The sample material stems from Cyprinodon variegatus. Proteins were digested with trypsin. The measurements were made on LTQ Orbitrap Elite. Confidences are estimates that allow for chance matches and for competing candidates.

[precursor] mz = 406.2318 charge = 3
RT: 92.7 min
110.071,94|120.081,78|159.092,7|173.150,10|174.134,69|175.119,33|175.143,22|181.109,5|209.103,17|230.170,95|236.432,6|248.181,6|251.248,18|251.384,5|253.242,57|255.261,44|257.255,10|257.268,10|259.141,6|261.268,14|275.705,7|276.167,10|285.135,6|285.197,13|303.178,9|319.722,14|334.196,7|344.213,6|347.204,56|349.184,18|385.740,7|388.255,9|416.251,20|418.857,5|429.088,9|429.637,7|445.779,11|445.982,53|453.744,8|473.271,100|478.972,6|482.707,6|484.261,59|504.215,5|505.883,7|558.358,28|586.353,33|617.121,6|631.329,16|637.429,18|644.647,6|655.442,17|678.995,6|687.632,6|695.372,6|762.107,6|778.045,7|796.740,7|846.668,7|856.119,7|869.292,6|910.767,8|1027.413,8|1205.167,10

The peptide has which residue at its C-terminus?
That is arginine (R).

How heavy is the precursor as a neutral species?
The m/z less the proton mass (1.00728), all multiplied by 3, is 1215.674 Da.

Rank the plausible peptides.
[+229.1629]-WGLFHATR
Confidence in the match: almost certain

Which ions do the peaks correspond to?
ion	m/z
y1	175.119
y2	276.167
y3	347.204
y4	484.261
y5	631.329
b1	416.251
b2	473.271
b3	586.353
y2-NH3	259.141
a1	388.255
a3	558.358
HA-CO internal	181.109
HA internal	209.103
FH internal	285.135
Imm-H	110.071
Imm-F	120.081
Imm-W	159.092
intact tag	230.170

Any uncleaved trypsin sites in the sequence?
Missed sites: 0.